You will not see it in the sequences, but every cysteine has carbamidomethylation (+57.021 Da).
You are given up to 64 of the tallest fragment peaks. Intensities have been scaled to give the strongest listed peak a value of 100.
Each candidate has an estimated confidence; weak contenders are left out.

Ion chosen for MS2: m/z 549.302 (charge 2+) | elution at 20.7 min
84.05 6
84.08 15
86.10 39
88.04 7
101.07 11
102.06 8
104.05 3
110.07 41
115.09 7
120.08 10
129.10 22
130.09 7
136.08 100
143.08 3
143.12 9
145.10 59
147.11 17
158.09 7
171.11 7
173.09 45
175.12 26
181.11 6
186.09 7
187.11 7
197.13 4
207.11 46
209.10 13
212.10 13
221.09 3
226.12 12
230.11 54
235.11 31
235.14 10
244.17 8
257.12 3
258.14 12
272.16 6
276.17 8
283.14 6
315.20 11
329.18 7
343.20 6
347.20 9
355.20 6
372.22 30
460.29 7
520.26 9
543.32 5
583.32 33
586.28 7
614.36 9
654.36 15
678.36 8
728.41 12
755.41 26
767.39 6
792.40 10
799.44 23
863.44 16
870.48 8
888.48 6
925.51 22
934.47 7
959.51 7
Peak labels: 147.11 [y1], 372.22 [y3], 583.32 [y5], 654.36 [y6], 755.41 [y7], 925.51 [y9], 173.09 [b2], 230.11 [b3], 343.20 [b4], 129.10 [y1-H2O], 130.09 [y1-NH3], 258.14 [y2-NH3], 355.20 [y3-NH3], 212.10 [b3-H2O], 934.47 [b10-NH3], 145.10 [a2], 315.20 [a4], 272.16 [int. GLT], 283.14 [int. APN], 84.05 [Imm-Q-NH3], 84.08 [Imm-K-NH3], 86.10 [Imm-L/I], 101.07 [Imm-Q]
Likeliest peptide: TAGLTAPNPQK
Reliability: 99%
Mods: none
Monoisotopic mass: 1096.5877 Da
Explained intensity: 46%
Backbone bonds with an ion: 7 of 10
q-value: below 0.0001
Species: Myxococcus xanthus
Precursor neutral mass: 1096.589 Da

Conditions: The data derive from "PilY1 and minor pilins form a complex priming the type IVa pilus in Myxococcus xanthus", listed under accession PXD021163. The analysed material came from Myxococcus xanthus DK 1622. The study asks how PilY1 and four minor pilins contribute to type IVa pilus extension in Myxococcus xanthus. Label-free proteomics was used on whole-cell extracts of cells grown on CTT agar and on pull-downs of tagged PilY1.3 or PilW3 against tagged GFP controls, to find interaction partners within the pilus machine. Sample details: strain: DK1622 derivative. The digest was prepared with trypsin. Spectra from Q Exactive.